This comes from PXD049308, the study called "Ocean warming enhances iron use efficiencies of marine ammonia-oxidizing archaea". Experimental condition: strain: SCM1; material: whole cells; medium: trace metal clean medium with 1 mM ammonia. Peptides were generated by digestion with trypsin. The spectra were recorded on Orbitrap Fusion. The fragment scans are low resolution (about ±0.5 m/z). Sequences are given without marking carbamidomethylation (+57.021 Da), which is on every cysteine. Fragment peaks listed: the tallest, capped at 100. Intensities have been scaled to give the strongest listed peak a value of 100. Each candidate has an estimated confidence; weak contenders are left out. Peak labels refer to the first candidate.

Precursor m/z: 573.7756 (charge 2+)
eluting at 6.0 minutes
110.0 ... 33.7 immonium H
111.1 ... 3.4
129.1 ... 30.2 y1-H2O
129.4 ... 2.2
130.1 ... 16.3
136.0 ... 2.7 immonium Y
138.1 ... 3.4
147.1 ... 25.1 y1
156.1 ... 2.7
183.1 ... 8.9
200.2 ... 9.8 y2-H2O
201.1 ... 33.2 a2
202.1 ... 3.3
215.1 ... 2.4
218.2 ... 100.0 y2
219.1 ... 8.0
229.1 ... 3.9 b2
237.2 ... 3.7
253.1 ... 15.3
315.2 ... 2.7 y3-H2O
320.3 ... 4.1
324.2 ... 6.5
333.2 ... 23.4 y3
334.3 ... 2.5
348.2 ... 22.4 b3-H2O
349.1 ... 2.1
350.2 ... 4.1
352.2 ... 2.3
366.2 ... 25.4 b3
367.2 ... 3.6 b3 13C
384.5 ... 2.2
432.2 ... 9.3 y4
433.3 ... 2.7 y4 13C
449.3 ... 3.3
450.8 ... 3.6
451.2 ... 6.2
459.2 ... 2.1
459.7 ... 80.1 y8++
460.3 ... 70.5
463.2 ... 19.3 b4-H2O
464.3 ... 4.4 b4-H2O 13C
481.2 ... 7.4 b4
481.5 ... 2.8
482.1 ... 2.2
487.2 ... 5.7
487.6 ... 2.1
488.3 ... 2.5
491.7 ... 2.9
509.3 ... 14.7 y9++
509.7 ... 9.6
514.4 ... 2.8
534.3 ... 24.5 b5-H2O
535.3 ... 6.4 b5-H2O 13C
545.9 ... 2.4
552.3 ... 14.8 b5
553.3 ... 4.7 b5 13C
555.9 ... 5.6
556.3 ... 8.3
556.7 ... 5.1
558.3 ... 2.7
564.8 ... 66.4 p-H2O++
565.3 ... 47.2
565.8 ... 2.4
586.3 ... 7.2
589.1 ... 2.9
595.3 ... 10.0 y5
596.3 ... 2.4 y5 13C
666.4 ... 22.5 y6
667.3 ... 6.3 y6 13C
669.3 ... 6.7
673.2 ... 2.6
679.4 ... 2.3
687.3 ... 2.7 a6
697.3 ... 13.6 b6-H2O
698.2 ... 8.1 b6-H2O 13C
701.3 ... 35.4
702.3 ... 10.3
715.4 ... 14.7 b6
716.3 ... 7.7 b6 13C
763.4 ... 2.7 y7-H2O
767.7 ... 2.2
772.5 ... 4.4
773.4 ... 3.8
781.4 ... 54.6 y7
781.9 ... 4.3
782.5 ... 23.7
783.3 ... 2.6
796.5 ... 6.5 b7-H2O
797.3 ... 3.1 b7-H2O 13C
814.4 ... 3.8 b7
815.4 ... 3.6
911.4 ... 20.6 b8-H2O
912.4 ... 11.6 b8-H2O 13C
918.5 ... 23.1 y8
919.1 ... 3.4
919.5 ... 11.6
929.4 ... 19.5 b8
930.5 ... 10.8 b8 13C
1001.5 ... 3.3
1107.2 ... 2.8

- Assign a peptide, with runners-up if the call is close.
  #1 EVHDAYVDAK [confident, 99%]

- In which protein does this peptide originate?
  Blue (Type 1) copper domain protein (Nmar_0815, A9A5K0), residues 131 to 140.

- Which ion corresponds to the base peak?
  m/z 218.2 is identified as y2, representing the last 2 residues (AK), charge 1+.